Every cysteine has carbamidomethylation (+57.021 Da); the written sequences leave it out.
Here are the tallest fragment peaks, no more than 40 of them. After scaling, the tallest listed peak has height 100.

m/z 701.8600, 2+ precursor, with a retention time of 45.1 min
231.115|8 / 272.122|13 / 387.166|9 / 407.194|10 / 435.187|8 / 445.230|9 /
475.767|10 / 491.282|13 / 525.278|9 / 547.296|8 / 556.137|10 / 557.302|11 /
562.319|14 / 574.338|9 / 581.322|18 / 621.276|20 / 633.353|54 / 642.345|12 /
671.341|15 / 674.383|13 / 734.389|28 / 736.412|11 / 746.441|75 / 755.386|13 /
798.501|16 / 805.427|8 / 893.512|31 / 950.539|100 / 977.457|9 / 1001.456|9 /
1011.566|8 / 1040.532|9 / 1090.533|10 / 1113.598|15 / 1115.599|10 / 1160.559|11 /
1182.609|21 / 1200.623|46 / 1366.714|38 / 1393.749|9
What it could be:
1) TTSYGFLAALSGSK	moderate, 65%
2) TTSYGFLAAISGSK	very weak, 30%
The sequence fits with Ile and with Leu.
Observed mass: 1401.705 Da
Matched peaks under the best match:
- y10, 950.539
- y8, 746.441
- y7, 633.353
- y12, 1200.623
- y9, 893.512
- y12-18, 1182.609
- y11, 1113.598
- y6, 562.319
- y5, 491.282
- b3-18, 272.122
- y13-18^2, 642.345
- y11^2, 557.302
- y10^2, 475.767
- b4-18, 435.187

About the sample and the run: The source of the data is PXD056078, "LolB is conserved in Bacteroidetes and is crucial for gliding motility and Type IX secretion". Sample: Flavobacterium johnsoniae. Proteins were digested with trypsin. MS used: timsTOF Pro.